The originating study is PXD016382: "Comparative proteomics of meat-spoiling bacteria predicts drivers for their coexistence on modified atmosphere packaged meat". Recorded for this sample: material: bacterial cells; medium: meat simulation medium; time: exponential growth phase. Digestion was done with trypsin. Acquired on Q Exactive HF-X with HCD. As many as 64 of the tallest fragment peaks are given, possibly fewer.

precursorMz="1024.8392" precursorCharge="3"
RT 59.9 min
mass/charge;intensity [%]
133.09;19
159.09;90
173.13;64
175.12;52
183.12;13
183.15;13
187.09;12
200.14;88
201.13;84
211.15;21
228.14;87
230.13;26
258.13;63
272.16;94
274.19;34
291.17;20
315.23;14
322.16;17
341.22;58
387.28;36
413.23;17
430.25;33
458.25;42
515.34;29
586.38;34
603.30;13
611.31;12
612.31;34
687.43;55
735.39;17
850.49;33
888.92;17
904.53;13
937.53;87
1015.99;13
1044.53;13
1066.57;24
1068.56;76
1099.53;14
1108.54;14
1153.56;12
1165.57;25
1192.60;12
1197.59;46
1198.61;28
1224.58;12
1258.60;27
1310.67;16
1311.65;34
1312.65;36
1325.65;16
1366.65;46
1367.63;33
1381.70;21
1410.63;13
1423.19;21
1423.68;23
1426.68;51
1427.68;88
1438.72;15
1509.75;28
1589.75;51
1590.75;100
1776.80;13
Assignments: imm. W at 159.09, a2 at 200.14, b2 at 228.14, b3 at 341.22, y20-17(2+) at 1099.53, y21(2+) at 1165.57, y10 at 1192.60, y22(2+) at 1258.60, y24(2+) at 1366.65, y25(2+) at 1423.19
Plausible peptides:
#1 NLLSEWDQGEATSHQAIETQVSEMLQK (tentative)
Likely also present: TVAWYDNEMSYTAQLVR [z=2] - y1 at 175.12, b2 at 201.13, b3 at 272.16, y2 at 274.19, y3 at 387.28, b4 at 458.25, y4 at 515.34, y5 at 586.38, y6 at 687.43, y7 at 850.49, y8 at 937.53, y9 at 1068.56, y11 at 1311.65, y12 at 1426.68, y13 at 1589.75